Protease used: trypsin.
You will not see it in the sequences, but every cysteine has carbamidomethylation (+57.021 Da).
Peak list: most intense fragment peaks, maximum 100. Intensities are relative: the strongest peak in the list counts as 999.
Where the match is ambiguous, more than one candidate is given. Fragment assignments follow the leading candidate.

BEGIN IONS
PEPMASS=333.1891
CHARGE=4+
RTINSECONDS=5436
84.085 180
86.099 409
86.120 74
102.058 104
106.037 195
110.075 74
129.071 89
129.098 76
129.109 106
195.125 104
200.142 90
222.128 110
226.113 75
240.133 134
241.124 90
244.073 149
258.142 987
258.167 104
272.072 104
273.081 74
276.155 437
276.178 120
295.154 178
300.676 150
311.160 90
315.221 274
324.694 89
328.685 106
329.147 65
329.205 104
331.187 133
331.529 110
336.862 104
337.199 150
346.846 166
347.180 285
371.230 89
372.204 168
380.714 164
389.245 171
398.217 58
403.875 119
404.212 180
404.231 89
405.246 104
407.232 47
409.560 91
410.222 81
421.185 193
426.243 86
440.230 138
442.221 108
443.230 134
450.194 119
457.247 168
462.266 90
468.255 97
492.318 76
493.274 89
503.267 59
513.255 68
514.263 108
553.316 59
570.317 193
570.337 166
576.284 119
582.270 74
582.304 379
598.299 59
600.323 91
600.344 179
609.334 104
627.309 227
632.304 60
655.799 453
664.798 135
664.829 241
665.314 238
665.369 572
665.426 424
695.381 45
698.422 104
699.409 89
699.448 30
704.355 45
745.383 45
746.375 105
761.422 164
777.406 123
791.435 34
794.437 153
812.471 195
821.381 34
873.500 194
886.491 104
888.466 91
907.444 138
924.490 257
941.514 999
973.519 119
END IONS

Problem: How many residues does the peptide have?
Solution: It has 11 residues.

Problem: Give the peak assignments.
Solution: 276.16 y_2, 389.25 y_3, 195.13 y_3++, 380.71 y_6++, 873.50 y_7, 200.14 b_2, 457.25 b_4, 570.32 b_5, 698.42 b_6, 812.47 b_7, 941.51 b_8, 258.14 y_2-H2O, 371.23 y_3-H2O, 372.20 y_6-NH3++, 493.27 y_8-NH3++, 794.44 b_7-H2O, 398.22 b_7-NH3++, 924.49 b_8-NH3, 328.69 parent-H2O++++, 329.15 internal AQE, 86.10 imm L/I

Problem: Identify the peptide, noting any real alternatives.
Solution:
- KAQEIKNELEK	95%

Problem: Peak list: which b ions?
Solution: b2, b4, b5, b6, b7 and b8.

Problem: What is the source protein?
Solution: DNA topoisomerase 1 (topA, P55991, Helicobacter pylori), residues 223 to 233.

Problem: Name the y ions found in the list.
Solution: y2, y3, y6 and y7.

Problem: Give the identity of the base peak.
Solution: The ion observed at m/z 941.514 is b_8. It represents the first 8 residues (KAQEIKNE), charge 1+.